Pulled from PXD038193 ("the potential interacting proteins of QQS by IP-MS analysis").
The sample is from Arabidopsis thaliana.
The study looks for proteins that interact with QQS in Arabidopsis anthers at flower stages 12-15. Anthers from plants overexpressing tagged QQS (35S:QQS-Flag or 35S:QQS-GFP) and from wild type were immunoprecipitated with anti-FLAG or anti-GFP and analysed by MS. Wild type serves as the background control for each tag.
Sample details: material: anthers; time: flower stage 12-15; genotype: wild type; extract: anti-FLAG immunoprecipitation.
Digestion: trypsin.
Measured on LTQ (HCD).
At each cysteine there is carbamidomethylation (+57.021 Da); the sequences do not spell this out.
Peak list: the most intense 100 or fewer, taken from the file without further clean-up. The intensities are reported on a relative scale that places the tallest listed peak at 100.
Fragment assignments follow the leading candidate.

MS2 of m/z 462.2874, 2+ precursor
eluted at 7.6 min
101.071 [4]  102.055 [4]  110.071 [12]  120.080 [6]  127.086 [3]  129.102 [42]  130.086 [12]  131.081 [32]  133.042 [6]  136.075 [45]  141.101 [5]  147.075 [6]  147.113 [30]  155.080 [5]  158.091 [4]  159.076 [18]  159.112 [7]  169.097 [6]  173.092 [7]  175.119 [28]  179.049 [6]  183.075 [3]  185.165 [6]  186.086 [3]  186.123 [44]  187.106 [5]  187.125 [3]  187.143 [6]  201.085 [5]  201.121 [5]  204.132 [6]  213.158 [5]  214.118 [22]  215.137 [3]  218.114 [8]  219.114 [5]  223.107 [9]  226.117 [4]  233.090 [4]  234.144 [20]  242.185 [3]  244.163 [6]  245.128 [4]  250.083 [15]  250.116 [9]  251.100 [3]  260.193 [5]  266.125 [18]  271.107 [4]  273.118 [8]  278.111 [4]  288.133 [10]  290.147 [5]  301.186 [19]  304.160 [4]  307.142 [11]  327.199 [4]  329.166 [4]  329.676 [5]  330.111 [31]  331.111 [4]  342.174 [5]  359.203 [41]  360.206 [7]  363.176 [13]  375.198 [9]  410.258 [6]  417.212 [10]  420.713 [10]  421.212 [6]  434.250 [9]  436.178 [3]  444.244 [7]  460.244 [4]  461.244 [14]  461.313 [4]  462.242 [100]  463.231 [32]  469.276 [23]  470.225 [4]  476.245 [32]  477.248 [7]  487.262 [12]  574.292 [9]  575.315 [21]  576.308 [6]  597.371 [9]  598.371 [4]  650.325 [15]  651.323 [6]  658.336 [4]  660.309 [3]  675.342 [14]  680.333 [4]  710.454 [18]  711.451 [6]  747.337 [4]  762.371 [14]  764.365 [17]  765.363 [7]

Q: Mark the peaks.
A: 129.102 (y1-H2O), 130.086 (y1-NH3), 147.113 (y1), 186.123 (a2), 187.106 (y2-NH3), 187.125 (a2 M+1), 204.132 (y2), 214.118 (b2), 301.186 (y3), 327.199 (b3), 469.276 (y5), 597.371 (y6), 598.371 (y6 M+1), 710.454 (y7), 711.451 (y7 M+1)

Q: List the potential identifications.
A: NVIKPAPGK (confidence 99%)

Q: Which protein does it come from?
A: DnaJ protein ERDJ3B (ERDJ3B, Q9LZK5), residues 162 to 170; it is shared, with other genes numbering 1.

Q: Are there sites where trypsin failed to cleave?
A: It has none.

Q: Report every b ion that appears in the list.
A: b2 and b3.

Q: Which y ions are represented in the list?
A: y1, y2, y3, y5, y6 and y7.